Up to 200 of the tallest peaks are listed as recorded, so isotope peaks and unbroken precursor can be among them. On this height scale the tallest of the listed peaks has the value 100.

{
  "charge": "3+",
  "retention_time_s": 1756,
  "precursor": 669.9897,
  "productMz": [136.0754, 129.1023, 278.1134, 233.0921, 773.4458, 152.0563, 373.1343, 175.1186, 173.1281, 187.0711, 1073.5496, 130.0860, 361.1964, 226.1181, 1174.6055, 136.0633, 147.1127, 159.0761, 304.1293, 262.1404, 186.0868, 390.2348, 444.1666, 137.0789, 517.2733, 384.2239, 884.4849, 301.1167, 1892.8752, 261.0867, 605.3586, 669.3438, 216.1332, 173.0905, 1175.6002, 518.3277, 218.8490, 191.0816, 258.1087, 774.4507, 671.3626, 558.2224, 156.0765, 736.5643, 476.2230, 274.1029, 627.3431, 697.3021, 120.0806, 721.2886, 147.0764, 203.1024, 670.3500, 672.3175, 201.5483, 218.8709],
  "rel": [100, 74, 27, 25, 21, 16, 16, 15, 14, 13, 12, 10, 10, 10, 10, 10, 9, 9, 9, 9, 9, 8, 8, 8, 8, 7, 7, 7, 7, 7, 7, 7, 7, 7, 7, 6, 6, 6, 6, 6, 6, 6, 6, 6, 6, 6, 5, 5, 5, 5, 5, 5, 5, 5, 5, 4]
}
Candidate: YNADADALTGDQPASKKDK, probability 99%
PTMs: none; Theoretical neutral mass: 2006.9545 Da; Mass error: -3.6 ppm; Matched intensity: 59%; Backbone bonds with an ion: 10 of 18; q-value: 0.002; Measured neutral mass: 2006.947 Da; Residues the ladder does not order: Y1-N2, A3-A7, G10-Q12, P13-A14
Marked peaks:
147.1127  y_1
262.1404  y_2
390.2348  y_3
518.3277  y_4
605.3586  y_5
773.4458  y_7
1073.5496  y_10
1174.6055  y_11
278.1134  b_2
721.2886  b_7
129.1023  y_1-H2O
130.0860  y_1-NH3
884.4849  y_8-NH3
261.0867  b_2-NH3
258.1087  ADA internal
274.1029  TGD internal
301.1167  NAD internal
373.1343  ADAD internal
384.2239  PASK internal
627.3431  PASKKD internal
136.0754  imm. Y
137.0789  imm. Y 13C
774.4507  y_7 13C
1175.6002  y_11 13C

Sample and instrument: Sample details: material: conidial surface peptides (trypsin shaving); medium: potato dextrose agar. The proteins had been digested by trypsin. Instrument of acquisition: Q Exactive HF.